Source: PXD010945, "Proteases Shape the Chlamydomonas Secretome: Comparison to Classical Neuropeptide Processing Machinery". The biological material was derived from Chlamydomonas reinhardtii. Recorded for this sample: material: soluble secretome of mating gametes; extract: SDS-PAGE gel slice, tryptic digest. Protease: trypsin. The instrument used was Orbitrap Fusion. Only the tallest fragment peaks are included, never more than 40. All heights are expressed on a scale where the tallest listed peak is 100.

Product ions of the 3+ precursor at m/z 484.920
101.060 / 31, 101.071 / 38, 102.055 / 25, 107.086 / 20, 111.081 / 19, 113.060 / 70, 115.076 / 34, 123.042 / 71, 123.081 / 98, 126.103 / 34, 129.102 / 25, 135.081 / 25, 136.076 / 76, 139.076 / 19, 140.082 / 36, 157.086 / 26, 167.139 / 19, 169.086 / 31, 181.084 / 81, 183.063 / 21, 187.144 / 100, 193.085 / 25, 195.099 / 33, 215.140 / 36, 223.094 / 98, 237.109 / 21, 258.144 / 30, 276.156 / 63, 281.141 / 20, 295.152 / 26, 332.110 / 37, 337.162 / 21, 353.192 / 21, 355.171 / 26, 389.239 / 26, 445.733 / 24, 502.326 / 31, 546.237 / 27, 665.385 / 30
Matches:
1. TITDDLEYLIEK - 99%
Mods: none
Matched intensity: 34%
Bond coverage: 6 of 11
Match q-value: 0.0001
Order not fixed by the main ion series: T1-I2, T3-D5, L6-E7, E11-K12
Matched peaks:
276.156	y2
389.239	y3
502.326	y4
665.385	y5
215.140	b2
546.237	b5
129.102	y1-H2O
258.144	y2-H2O
187.144	a2
332.110	int(TDD)
102.055	immonium E
136.076	immonium Y